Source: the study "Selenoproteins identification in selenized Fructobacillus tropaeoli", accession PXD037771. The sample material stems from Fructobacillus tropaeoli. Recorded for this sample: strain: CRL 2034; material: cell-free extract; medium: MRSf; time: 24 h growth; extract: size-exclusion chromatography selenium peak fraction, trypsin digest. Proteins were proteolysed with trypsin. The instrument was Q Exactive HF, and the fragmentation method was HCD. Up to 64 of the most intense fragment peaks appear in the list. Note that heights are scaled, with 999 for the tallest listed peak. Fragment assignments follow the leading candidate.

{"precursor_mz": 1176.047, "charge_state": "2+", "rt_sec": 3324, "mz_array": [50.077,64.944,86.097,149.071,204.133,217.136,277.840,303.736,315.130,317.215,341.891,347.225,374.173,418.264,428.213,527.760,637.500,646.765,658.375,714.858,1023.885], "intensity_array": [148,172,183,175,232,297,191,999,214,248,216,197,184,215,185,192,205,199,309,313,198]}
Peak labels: 204.133 y2 +GK, 317.215 y3 +L, 418.264 y4 +T, 374.173 b3 +MIE, 217.136 a2, 315.130 int. ENA, 428.213 int. IENA, 86.097 immonium L/I
Proposed sequence: MIENAEIISADNSDSDEVTLGK
Est. probability: 60%
Competing matches: other 40%